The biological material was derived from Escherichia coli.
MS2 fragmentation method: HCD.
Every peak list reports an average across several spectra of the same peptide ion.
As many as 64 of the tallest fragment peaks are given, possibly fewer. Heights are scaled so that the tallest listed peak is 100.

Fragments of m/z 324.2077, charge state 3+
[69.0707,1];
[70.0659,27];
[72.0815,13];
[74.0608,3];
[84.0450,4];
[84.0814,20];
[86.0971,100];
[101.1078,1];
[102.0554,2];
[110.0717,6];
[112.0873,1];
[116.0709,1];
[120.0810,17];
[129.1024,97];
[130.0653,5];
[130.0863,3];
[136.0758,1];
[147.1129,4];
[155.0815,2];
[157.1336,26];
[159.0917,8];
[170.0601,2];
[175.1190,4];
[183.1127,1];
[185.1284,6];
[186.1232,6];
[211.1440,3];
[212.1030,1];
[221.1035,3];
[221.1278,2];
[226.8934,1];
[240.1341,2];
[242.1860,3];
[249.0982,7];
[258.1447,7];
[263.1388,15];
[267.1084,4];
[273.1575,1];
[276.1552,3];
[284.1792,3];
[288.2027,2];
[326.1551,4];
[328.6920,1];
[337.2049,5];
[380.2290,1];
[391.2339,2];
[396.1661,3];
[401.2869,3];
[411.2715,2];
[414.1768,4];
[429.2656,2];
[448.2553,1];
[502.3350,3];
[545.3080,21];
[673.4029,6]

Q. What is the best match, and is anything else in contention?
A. LAIKPGKPF (99%)

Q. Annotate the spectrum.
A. 70.0659: imm P; 84.0814: imm K-NH3; 86.0971: imm L/I; 101.1078: imm K; 120.0810: imm F; 155.0815: internal PG; 157.1336: a2; 185.1284: b2; 186.1232: internal GK; 242.1860: internal IK; 263.1388: y2; 273.1575: y5++; 328.6920: y6-NH3++; 337.2049: y6++; 380.2290: internal PGKP; 391.2339: y3; 411.2715: internal KPGK; 429.2656: y8++; 448.2553: y4; 545.3080: y5; 673.4029: y6

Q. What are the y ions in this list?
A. y2, y3, y4, y5, y6 and y8.

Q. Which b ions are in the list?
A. b2.

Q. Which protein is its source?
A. Molybdopterin molybdenumtransferase (moeA, P12281), residues 276 to 284.